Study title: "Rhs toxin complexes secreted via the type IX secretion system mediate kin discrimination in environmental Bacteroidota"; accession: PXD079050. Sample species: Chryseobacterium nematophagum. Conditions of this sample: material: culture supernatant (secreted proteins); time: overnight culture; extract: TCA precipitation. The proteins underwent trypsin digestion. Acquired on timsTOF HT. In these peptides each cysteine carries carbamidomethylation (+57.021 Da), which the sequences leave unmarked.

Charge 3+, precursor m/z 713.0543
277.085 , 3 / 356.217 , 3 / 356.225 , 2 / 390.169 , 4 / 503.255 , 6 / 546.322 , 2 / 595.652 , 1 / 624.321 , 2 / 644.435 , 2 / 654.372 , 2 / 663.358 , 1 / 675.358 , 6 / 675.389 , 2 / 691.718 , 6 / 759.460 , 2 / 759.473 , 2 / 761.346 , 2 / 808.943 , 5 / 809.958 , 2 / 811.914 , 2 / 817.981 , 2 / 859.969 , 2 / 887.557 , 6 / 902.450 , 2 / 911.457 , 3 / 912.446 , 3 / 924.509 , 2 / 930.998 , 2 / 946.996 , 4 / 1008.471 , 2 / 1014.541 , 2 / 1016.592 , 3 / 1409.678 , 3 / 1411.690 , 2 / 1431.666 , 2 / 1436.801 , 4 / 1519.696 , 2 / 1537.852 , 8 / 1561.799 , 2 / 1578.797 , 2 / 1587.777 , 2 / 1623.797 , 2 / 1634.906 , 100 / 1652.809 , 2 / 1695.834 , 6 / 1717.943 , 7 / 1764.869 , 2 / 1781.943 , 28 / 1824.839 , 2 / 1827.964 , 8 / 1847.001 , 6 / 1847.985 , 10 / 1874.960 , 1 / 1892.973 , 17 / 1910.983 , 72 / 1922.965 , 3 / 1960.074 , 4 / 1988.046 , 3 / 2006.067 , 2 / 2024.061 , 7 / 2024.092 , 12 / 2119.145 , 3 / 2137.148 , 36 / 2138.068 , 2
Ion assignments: {"644.435": "y6", "759.460": "y7", "887.557": "y8", "1016.592": "y9", "675.389": "y12++", "1436.801": "y13", "1537.852": "y14", "1634.906": "y15", "1781.943": "y16", "1910.983": "y17", "2024.061": "y18", "675.358": "y18+++", "356.217": "b3", "503.255": "b4", "1008.471": "b9", "1764.869": "b16", "808.943": "y15-H2O++", "1717.943": "y16-CH4SO", "1892.973": "y17-H2O", "946.996": "y17-H2O++", "1960.074": "y18-CH4SO", "2006.067": "y18-H2O", "691.718": "precursor-CH4SO+++", "2137.148": "precursor", "277.085": "int. EM[+15.9949]", "390.169": "int. IEM[+15.9949]"}
Suggested sequence: IIEM[+15.9949]PTSGYIEKDLSAILK
Confidence: 0.99
Other contenders: -
Modified residues: oxidation on M4; Molecular formula: C96H161N21O31S; Precursor mass error: +1.1 ppm; Share of listed intensity explained: 76%; Backbone bonds with an ion: 13 of 18; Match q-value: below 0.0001; Observed mass: 2136.141 Da